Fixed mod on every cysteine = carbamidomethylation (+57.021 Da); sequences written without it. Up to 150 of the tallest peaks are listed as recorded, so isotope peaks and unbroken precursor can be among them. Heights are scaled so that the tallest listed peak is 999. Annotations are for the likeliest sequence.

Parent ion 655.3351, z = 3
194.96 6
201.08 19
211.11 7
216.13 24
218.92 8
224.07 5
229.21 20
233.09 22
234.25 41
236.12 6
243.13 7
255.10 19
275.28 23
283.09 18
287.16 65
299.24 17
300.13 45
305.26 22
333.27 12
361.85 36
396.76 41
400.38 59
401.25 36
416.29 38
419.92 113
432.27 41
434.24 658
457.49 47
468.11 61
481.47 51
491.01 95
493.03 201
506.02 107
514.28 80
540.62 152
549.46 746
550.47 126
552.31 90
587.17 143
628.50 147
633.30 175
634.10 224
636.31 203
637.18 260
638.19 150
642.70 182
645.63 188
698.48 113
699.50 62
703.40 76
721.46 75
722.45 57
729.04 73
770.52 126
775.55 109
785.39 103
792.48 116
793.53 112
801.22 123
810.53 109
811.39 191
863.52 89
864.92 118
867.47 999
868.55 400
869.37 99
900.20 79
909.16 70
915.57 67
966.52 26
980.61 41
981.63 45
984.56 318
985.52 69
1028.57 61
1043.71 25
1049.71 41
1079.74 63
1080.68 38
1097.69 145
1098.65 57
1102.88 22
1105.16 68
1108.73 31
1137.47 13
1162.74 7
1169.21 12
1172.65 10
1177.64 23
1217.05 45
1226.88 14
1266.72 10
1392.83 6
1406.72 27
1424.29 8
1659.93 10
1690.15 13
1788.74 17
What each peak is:
ion	m/z
y3 +SAK	305.26
y5 +CS	552.31
y7 +AF	770.52
y8 +P	867.47
y8++	434.24
y9 +L	980.61
y9++	491.01
y10 +Q	1108.73
y12 +SA	1266.72
y12++	634.10
b4	400.38
b5 +N	514.28
b7 +AL	698.48
b8 +S	785.39
b10 +AQ	984.56
b10++	493.03
b11 +L	1097.69
b11++	549.46
b13++ +PA	633.30
b16 +FCS	1659.93
y3-H2O	287.16
b9-H2O++	419.92
b10-H2O	966.52
b11-H2O	1079.74
b11-H2O++	540.62
b17-H2O++	864.92
y8 iso1	868.55
b10 iso1	985.52
b11 iso1	1098.65
Peptide call: LASQNALSAQLPAFCSSAK (secure)
Modifications: only the fixed ones; Molecular formula: C84H138N24O28S; Error: +0.1 ppm; Intensity explained: 56%; Backbone bonds with an ion: 11 of 18; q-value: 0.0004; Protein match: Putative polygalacturonase non-catalytic subunit (D5086_0000131040, A0A4U5Q728); Observed mass: 1962.983 Da

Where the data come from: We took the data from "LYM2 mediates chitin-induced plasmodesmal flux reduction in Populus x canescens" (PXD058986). The sample under study is from Populus tremula x Populus alba. Sample conditions: strain: INRA 717-1B4; material: leaf; extract: chitin bead affinity pull-down, SDS-PAGE gel slice in-gel tryptic digest. The protein sample was treated with trypsin for digestion. The mass spectrometer used for acquisition was LTQ Orbitrap Velos. Fragments were measured at unit resolution, so match them within 0.5 m/z.